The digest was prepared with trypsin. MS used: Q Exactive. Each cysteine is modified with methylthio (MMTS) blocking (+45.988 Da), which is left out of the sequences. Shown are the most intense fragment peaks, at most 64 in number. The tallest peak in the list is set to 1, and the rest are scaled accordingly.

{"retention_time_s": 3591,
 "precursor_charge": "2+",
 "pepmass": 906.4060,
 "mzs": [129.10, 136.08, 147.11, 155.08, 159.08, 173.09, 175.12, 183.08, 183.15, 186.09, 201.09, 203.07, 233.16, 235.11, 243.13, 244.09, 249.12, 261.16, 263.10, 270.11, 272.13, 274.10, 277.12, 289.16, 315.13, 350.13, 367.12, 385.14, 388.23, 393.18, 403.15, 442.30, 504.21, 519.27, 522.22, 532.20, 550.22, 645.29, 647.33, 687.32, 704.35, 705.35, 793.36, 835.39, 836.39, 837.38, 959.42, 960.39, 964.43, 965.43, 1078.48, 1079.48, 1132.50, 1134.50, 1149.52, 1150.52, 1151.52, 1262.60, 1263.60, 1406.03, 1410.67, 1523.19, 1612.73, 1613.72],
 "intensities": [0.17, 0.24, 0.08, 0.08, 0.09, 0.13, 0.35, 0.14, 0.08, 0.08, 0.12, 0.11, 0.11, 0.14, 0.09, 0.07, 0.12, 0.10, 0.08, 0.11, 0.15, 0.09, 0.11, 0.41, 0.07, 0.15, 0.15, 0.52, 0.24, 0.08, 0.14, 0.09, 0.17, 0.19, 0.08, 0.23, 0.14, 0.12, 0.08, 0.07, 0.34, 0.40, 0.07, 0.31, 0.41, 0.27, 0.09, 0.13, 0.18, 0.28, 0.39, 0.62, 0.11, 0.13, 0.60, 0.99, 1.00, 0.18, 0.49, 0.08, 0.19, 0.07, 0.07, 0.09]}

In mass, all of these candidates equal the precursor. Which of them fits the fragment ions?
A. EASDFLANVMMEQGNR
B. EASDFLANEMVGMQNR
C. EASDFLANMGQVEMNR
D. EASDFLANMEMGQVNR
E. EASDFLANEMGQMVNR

E, that is, EASDFLANEMGQMVNR.

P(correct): 0.99
Peak assignments: 1149.52 = y10, 385.14 = b4-H2O, 289.16 = y2, 1078.48 = y9, 175.12 = y1, 704.35 = y6, 835.39 = y7, 388.23 = y3, 532.20 = b5-H2O, 519.27 = y4, 1262.60 = y11, 964.43 = y8, 272.13 = y2-NH3, 350.13 = internal SDF, 235.11 = internal DF-CO, 550.22 = b5, 403.15 = b4, 183.08 = b2-H2O, 960.39 = b9-NH3, 173.09 = a2, 645.29 = b6-H2O, 201.09 = b2, 203.07 = internal SD, 233.16 = internal FL-CO, 270.11 = b3-H2O, 261.16 = internal FL, 159.08 = internal AS, 274.10 = internal ASD, 959.42 = b9-H2O, 522.22 = a5, 647.33 = y5, 263.10 = internal DF, 186.09 = internal AN, 687.32 = y6-NH3, 244.09 = internal NE